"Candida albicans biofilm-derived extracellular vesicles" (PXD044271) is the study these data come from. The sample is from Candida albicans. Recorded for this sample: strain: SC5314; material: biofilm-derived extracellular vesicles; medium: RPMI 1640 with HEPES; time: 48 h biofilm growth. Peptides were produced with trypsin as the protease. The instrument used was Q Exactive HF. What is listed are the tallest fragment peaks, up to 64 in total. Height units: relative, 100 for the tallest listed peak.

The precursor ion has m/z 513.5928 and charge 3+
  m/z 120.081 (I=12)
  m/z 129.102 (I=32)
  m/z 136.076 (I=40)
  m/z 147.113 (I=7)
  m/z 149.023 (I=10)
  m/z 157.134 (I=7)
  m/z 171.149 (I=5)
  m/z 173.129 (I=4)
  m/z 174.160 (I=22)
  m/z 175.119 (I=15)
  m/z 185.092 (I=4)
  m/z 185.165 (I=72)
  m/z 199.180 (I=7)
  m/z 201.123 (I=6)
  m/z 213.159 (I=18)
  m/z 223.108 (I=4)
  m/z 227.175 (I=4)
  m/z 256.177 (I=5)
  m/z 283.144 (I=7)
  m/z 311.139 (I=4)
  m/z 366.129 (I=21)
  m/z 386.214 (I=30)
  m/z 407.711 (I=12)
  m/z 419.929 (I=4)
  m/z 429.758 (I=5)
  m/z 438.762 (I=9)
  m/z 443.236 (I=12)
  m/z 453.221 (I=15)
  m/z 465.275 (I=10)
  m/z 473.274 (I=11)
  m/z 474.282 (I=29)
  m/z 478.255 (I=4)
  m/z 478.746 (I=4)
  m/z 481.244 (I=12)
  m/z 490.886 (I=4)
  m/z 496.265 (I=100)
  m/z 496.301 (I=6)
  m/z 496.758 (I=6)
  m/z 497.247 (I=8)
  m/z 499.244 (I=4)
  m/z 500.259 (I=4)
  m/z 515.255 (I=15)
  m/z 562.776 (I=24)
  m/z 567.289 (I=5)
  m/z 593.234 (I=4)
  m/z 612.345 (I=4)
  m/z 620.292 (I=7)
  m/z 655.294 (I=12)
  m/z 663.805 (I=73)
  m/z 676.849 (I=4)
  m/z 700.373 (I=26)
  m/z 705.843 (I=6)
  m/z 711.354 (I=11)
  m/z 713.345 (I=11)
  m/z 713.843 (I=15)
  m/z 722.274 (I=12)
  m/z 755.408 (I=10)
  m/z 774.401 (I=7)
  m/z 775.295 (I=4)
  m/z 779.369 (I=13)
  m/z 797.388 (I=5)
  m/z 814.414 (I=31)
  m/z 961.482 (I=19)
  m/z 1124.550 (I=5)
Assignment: LVSDYFNGKEPNR (confidence 99%)
Elemental formula: C68H103N19O22 | Precursor mass error: +2.6 ppm | Bond coverage: 10 of 12 | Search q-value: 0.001 | Order not shown by the fragments: G8-K9, P11-N12
Fragment ions: 120.081 -> F immonium, 136.076 -> Y immonium, 175.119 -> y1, 185.165 -> a2, 213.159 -> b2, 283.144 -> int YF-CO, 311.139 -> int YF, 366.129 -> int SDY, 386.214 -> y3, 407.711 -> y7^2, 481.244 -> y8^2, 497.247 -> y4-H2O, 515.255 -> y4, 562.776 -> y9^2, 620.292 -> y10^2, 655.294 -> y11-NH3^2, 663.805 -> y11^2, 700.373 -> y6, 713.345 -> y12^2, 713.843 -> y12^2 M+1, 797.388 -> y7-NH3, 814.414 -> y7, 961.482 -> y8, 1124.550 -> y9